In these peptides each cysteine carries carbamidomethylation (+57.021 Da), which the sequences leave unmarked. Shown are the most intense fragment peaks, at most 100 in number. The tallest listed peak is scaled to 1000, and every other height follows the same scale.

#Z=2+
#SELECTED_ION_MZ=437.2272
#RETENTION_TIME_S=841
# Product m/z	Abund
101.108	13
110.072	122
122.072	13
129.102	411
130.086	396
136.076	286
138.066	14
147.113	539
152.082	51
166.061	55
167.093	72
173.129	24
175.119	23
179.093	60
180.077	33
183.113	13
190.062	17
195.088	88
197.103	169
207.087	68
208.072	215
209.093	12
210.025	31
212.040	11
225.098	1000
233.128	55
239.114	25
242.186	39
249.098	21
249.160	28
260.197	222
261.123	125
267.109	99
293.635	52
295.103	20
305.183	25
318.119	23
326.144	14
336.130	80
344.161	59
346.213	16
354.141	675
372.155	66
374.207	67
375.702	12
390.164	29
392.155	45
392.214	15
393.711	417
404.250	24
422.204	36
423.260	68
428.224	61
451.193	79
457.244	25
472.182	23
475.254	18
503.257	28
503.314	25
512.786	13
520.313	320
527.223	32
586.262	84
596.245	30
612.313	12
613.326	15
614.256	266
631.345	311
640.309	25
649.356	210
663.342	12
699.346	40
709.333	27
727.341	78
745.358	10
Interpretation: SHEPYLK (very strong)
Mods: none
Explained intensity: 84%
Bond coverage: 6 of 6
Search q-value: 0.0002
Species: Mus musculus
Residues the ladder does not order: none
Peaks accounted for: 101.108 is Imm-K; 110.072 is Imm-H; 129.102 is y1-H2O; 130.086 is y1-NH3; 136.076 is Imm-Y; 147.113 is y1; 197.103 is a2; 207.087 is b2-H2O; 225.098 is b2; 233.128 is int PY-CO; 239.114 is int HE-CO; 242.186 is y2-H2O; 249.098 is int HE-H2O; 260.197 is y2; 261.123 is int PY; 267.109 is int HE; 326.144 is a3; 336.130 is b3-H2O; 354.141 is b3; 372.155 is int EPY-H2O; 374.207 is int PYL; 390.164 is int EPY; 393.711 is y6++; 423.260 is y3; 428.224 is prec-H2O++; 451.193 is b4; 520.313 is y4; 527.223 is int HEPY; 586.262 is a5; 596.245 is b5-H2O; 614.256 is b5; 631.345 is y5-H2O; 649.356 is y5; 699.346 is a6; 709.333 is b6-H2O; 727.341 is b6

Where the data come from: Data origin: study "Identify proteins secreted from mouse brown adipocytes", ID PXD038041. Sample source (organism): Mus musculus. The sample: strain: immortalized brown preadipocytes; material: conditioned medium of differentiated brown adipocytes; medium: serum-free medium, 24 h; extract: 3-kDa concentrated secreted proteins, in-gel tryptic digest. The digest was prepared with trypsin. The data come from Q Exactive.